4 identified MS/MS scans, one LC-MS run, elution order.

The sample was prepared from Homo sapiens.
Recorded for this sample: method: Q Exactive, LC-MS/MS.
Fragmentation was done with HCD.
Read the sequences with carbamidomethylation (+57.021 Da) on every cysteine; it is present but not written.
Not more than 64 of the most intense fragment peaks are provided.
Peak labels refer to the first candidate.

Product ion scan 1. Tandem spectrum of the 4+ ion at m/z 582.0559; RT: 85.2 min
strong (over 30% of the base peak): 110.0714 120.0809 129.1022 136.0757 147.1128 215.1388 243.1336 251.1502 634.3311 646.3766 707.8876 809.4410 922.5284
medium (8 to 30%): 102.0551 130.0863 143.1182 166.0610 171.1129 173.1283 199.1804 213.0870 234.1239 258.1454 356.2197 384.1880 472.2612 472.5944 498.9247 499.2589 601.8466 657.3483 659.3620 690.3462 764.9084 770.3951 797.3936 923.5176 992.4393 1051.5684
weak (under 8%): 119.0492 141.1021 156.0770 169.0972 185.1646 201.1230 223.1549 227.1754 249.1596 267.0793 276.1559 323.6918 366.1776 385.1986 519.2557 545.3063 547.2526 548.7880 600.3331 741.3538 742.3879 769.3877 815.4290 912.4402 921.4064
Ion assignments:
ion	m/z
y1 +K	147.1128
y2 +E	276.1559
y6	600.3331
y10++	545.3063
y11++ +L	601.8466
y12++ +D	659.3620
y13++ +P	707.8876
y13+++	472.2612
y14++ +N	764.9084
b2 +IH	251.1502
b7	634.3311
b8 +Y	797.3936
y1-H2O	129.1022
y1-NH3	130.0863
y2-H2O	258.1454
a2	223.1549
int PA-CO	141.1021
int GL-CO	143.1182
int PA	169.0972
int GL	171.1129
int PD	213.0870
int LE-CO	215.1388
int LE	243.1336
int PATGG	384.1880
int PATGGY	547.2526
immonium E	102.0551
immonium H	110.0714
immonium Y	136.0757
y13+++ isotope	472.5944
Proposed sequence: IHPATGGYNPDLVRAYGPGLEK [90%]
PTMs: none; Backbone bonds with an ion: 10 of 21; Protein's organism: Homo sapiens

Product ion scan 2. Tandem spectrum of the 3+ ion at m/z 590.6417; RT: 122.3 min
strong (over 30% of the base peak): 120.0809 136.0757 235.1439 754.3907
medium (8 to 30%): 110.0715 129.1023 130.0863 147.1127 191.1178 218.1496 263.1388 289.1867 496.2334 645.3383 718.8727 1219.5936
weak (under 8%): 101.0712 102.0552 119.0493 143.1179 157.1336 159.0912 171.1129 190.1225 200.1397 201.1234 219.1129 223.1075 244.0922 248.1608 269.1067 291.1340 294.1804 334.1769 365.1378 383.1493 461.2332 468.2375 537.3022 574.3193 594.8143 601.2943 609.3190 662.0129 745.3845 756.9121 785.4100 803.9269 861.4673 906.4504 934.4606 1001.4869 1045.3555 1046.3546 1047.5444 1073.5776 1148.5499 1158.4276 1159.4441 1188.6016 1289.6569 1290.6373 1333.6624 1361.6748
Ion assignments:
ion	m/z
y1 +K	147.1127
y2 +A	218.1496
y3 +A	289.1867
y5 +GD	461.2332
y6 +I	574.3193
y10++	537.3022
y11++ +D	594.8143
y12 +T	1289.6569
y12++	645.3383
y13++ +F	718.8727
y14++ +A	754.3907
y15++ +V	803.9269
b2 +YV	263.1388
b3 +A	334.1769
y1-H2O	129.1023
y1-NH3	130.0863
y2-H2O	200.1397
y2-NH3	201.1234
y14-H2O++	745.3845
a2	235.1439
int VA-CO	143.1179
int VA	171.1129
int AF-CO	191.1178
int AF	219.1129
int GDA	244.0922
immonium E	102.0552
immonium F	120.0809
immonium Y	136.0757
Proposed sequence: YVAFTDTERLIGDAAK [99%]
PTMs: none; Backbone bonds with an ion: 11 of 15

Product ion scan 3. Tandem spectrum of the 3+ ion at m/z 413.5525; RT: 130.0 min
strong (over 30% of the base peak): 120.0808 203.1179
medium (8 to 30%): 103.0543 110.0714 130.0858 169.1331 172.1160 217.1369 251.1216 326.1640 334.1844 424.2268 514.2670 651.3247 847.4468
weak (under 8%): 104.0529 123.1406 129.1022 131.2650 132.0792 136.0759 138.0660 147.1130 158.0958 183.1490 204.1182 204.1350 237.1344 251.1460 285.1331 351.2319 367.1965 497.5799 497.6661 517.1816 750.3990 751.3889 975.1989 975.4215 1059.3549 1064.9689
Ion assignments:
ion	m/z
y1 +K	147.1130
y2 +G	204.1350
y3 +Y	367.1965
y4 +F	514.2670
y5 +H	651.3247
y5++	326.1640
y6 +V	750.3990
y7 +P	847.4468
y7++	424.2268
y1-H2O	129.1022
y1-NH3	130.0858
a2	251.1216
int VH	237.1344
int HF	285.1331
immonium M	104.0529
immonium H	110.0714
immonium F	120.0808
immonium Y	136.0759
Proposed sequence: FMLPVHFYGK [99%]
PTMs: none; Backbone bonds with an ion: 7 of 9; Protein's organism: Homo sapiens

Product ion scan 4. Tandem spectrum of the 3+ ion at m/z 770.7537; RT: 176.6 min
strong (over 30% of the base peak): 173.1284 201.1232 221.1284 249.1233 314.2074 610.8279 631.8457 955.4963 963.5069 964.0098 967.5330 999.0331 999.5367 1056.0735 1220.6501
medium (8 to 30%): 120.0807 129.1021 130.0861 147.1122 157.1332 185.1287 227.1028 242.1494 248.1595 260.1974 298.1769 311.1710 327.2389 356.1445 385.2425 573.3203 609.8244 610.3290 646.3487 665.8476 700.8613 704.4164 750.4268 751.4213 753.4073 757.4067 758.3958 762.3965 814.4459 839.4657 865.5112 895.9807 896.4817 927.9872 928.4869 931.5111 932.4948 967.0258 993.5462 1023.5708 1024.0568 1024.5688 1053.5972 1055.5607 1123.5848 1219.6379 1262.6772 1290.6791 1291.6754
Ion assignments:
ion	m/z
y1 +K	147.1122
y2 +L	260.1974
y5 +PSE	573.3203
y13++	700.8613
y14++ +L	757.4067
y17++ +NNL	927.9872
y18++ +A	963.5069
y19++ +A	999.0331
y20++ +L	1055.5607
b2 +SL	201.1232
b3 +L	314.2074
b4 +A	385.2425
y1-H2O	129.1021
y1-NH3	130.0861
y7-CH4SO	753.4073
y18-CH4SO++	931.5111
y19-CH4SO++	967.0258
y20-CH4SO++	1023.5708
a2	173.1284
int LAG	242.1494
y17++ isotope	928.4869
y18++ isotope	964.0098
y19-CH4SO++ isotope	967.5330
y19++ isotope	999.5367
Proposed sequence: SLLAANNLLAGLRGEPM(ox)PSELK [90%]
PTMs: oxidation on M17; Backbone bonds with an ion: 9 of 21; Protein's organism: Homo sapiens